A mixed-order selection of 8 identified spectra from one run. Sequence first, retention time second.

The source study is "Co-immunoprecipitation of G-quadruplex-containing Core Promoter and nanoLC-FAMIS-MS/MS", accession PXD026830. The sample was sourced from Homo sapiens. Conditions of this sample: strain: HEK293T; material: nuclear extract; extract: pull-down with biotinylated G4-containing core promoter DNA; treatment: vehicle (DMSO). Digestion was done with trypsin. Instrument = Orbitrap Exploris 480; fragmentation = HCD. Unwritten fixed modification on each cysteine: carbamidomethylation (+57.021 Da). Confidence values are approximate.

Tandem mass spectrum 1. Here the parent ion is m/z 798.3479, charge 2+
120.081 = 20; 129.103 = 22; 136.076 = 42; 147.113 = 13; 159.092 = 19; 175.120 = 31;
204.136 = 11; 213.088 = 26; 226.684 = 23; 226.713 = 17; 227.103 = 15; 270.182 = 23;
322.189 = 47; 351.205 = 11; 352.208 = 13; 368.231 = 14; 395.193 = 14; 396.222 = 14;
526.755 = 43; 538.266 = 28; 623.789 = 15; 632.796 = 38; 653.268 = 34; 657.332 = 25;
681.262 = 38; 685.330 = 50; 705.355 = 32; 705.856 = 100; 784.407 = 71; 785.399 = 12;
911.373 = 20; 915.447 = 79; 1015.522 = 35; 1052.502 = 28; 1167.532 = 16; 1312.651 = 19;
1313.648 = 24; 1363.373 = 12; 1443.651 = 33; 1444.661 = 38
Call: [Gln->pyro-Glu]-QGYPDHMVFSEFR 99%
Fragment matches: 915.447 y7, 784.407 y6, 685.330 y5, 322.189 y2, 526.755 y8(2+), 136.076 imm. Y, 681.262 b6, 632.796 y10(2+), 653.268 a6, 175.120 y1, 1052.502 y8, 538.266 y4, 213.088 int PD, 911.373 b8, 120.081 imm. F, 1167.532 y9, 623.789 y10-H2O(2+)
Retention time: 110.3 min

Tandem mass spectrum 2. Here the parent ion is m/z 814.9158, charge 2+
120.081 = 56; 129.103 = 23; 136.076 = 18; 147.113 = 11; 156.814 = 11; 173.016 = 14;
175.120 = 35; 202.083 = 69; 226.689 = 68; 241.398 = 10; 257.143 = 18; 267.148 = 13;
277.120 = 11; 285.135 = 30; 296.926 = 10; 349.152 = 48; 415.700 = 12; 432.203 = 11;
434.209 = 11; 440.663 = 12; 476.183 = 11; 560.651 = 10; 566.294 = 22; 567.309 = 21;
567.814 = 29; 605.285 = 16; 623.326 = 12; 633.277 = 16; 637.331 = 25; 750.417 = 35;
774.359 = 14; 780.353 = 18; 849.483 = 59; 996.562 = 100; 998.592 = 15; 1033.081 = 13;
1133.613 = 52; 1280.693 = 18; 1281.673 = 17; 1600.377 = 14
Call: SNFFHFVLALYDR 99%
Fragment matches: 996.562 y8, 202.083 b2, 849.483 y7, 120.081 imm. F, 1133.613 y9, 349.152 b3, 750.417 y6, 175.120 y1, 285.135 int FH, 567.814 y9(2+) M+1, 637.331 y5, 566.294 y4, 567.309 y9(2+), 257.143 int FH-CO, 780.353 b6, 1280.693 y10, 136.076 imm. Y, 605.285 a5, 633.277 b5, 432.203 int FFH
Retention time: 150.3 min

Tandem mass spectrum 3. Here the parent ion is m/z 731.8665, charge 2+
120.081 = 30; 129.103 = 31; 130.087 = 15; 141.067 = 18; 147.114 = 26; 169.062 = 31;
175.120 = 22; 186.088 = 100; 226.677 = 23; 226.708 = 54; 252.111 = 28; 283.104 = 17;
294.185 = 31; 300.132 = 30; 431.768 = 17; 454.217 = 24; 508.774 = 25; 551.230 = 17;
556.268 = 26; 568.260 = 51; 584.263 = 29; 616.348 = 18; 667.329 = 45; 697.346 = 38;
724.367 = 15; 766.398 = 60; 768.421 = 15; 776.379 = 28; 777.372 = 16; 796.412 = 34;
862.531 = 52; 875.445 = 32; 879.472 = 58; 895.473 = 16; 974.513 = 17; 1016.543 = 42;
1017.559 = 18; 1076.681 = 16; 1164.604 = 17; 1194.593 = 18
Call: GQNFHLVVNCFK 99%
Fragment matches: 186.088 b2, 766.398 y6, 879.472 y7, 568.260 y4, 667.329 y5, 1016.543 y8, 697.346 b6, 796.412 b7, 129.103 y1-H2O, 294.185 y2, 169.062 b2-NH3, 300.132 b3, 120.081 imm. F, 584.263 b5, 147.114 y1, 556.268 a5, 508.774 y8(2+), 454.217 y3, 551.230 y4-NH3, 283.104 b3-NH3, 895.473 b8, 768.421 a7, 130.087 y1-NH3
Probable second peptide in the scan: ANATVDGLEQGYVVCPSEKR (3+), giving 175.120 y1, 616.348 y5, 776.379 y6, 875.445 y7, 974.513 y8
Retention time: 65.4 min

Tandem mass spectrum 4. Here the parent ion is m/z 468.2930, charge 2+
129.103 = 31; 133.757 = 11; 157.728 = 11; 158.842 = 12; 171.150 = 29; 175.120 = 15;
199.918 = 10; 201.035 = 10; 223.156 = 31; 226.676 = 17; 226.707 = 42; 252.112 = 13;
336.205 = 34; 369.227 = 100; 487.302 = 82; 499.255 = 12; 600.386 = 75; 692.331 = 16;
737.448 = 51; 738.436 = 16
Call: VVHIIQAR 99%
Fragment matches: 369.227 y6(2+), 487.302 y4, 600.386 y5, 737.448 y6, 336.205 b3, 171.150 a2, 175.120 y1
Retention time: 14.1 min

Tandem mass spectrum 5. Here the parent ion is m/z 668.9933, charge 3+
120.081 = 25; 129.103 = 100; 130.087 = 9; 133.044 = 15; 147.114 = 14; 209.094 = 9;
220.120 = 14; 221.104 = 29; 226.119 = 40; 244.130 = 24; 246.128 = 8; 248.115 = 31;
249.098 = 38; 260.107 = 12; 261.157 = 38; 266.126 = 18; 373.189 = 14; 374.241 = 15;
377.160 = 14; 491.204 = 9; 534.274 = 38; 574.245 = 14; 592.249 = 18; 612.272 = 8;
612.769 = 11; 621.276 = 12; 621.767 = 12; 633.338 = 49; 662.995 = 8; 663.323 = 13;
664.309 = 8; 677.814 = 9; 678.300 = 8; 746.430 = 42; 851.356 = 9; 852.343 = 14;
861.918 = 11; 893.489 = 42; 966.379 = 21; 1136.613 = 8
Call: QHQNTMEDKFIVCLNK 99%
Fragment matches: 129.103 y1-H2O, 633.338 y5, 893.489 y7, 746.430 y6, 249.098 b2-NH3, 534.274 y4, 261.157 y2, 248.115 b2-H2O, 120.081 imm. F, 244.130 y2-NH3, 966.379 b8-H2O, 592.249 b5-NH3, 266.126 b2, 374.241 y3, 133.044 imm. C(cam), 147.114 y1, 377.160 b3-NH3, 852.343 b7-NH3, 663.323 parent-NH3(3+), 260.107 int VC, 621.276 b10-H2O(2+), 621.767 b10-NH3(2+), 861.918 y14-NH3(2+), 491.204 b4-NH3, 130.087 y1-NH3, 851.356 b7-H2O, 677.814 b11-H2O(2+), 662.995 parent-H2O(3+), 1136.613 y9
Retention time: 58.9 min

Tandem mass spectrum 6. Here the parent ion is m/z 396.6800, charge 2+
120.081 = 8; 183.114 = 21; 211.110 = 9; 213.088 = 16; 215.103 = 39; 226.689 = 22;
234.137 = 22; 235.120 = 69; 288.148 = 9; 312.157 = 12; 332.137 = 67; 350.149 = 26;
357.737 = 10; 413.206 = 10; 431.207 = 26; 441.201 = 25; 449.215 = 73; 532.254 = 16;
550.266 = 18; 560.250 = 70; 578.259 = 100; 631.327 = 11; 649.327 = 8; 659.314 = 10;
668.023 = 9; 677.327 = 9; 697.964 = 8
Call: DVENMGK 95%
Fragment matches: 578.259 y5, 449.215 y4, 560.250 y5-H2O, 215.103 b2, 431.207 y4-H2O, 659.314 y6-H2O, 677.327 y6
Retention time: 68.8 min

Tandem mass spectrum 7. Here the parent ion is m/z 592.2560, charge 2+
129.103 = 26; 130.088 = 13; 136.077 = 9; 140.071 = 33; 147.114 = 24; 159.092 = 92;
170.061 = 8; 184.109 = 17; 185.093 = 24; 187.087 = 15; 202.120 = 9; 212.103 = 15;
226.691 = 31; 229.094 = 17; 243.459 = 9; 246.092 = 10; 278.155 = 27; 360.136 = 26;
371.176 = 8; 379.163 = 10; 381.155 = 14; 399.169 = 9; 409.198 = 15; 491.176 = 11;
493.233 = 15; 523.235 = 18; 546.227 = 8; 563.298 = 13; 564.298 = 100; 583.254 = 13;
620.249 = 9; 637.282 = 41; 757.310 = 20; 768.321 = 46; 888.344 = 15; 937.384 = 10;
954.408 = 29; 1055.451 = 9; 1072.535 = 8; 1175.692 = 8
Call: QTWMNNMMK 99%
Fragment matches: 159.092 imm. W, 768.321 y6, 637.282 y5, 954.408 y7, 278.155 y2, 129.103 y1-H2O, 360.136 int MNN, 147.114 y1, 757.310 b6-H2O, 523.235 y4, 229.094 int NN, 888.344 b7-H2O, 212.103 b2-H2O, 409.198 y3, 130.088 y1-NH3, 583.254 parent-H2O(2+), 491.176 int MNNM, 246.092 int MN, 937.384 y7-NH3, 1055.451 y8, 399.169 b3-NH3, 202.120 a2, 620.249 y5-NH3
Retention time: 64.2 min

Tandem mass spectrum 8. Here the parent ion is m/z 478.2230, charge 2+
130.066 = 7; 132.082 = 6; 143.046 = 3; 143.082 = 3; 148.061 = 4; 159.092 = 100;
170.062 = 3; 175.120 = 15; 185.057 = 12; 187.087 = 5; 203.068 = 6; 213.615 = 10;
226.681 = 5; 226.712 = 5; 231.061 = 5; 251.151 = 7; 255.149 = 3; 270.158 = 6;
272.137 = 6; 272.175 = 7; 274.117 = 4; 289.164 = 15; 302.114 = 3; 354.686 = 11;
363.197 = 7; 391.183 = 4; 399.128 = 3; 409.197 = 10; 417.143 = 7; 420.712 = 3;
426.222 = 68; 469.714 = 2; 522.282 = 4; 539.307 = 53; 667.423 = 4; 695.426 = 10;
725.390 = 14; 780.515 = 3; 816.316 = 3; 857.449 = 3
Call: DDWLHNR 99%
Fragment matches: 159.092 imm. W, 426.222 y3, 539.307 y4, 175.120 y1, 289.164 y2, 725.390 y5, 354.686 y5-NH3(2+), 409.197 y3-NH3, 417.143 b3, 251.151 int LH, 363.197 y5(2+), 203.068 a2, 272.137 y2-NH3, 270.158 y4(2+), 231.061 b2, 522.282 y4-NH3, 420.712 y6(2+), 302.114 int DW, 399.128 b3-H2O, 469.714 parent-NH3(2+)
Retention time: 30.3 min